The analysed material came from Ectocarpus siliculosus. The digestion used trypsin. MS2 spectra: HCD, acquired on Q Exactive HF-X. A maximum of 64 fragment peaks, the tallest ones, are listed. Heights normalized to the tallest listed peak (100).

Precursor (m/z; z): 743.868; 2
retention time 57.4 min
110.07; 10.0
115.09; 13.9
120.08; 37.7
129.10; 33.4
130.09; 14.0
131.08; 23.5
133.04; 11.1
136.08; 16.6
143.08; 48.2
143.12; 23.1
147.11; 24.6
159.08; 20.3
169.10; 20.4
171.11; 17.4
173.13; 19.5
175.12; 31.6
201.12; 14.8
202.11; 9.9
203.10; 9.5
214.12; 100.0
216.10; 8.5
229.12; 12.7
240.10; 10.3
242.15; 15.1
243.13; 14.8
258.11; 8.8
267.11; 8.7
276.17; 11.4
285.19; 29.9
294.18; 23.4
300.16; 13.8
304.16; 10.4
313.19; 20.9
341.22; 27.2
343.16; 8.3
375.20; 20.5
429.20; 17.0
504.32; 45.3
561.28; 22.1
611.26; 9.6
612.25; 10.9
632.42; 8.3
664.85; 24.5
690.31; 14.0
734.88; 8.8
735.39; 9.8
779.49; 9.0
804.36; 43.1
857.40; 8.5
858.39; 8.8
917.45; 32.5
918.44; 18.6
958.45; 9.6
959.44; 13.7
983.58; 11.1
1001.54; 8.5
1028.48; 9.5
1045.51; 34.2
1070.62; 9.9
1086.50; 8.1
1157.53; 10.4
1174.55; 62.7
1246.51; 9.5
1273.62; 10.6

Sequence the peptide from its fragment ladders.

The precursor m/z of 743.868 at charge 2+ translates to a neutral mass of 1485.721 Da.

y ions in order from the C-terminus, measured from water plus a proton (19.018):
y1 175.12: +156.10 = R
y2 304.16: +129.04 = E
y3 375.20: +71.04 = A
y4 561.28: +186.08 = W
y6 804.36: +243.08 = a gap, perhaps D + Q, or E + N
y7 917.45: +113.09 = L/I
y8 1045.51: +128.06 = Q
y9 1174.55: +129.04 = E
y10 1273.62: +99.07 = V
Interval from the last y ion to the full peptide (MH+): 213.11 = a gap, perhaps G + R, or N + V

b-ion ladder, read starting at the N-terminus, from a single proton (1.007):
b2 143.08: +142.07 = a gap consistent with A + A
b3 214.12: +71.04 = A
b4 313.19: +99.07 = V

Putting the steps together: <gap 142.07>AVEQL<gap 243.08>WAER. This is not a full sequence. I and L are not distinguished.

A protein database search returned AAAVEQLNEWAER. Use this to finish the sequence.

AA weighs 142.074, for the gap of 142.07.
NE weighs 243.086, for the gap of 243.08.
Calculated mass 1485.721 Da; observed 1485.721 Da.

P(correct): 0.99
Annotation:
175.12: y1
304.16: y2
375.20: y3
561.28: y4
804.36: y6
917.45: y7
1045.51: y8
1174.55: y9
1273.62: y10
143.08: b2
214.12: b3
313.19: b4
1028.48: y8-NH3
1157.53: y9-NH3
115.09: a2
285.19: a4
242.15: int AAV
300.16: int AVE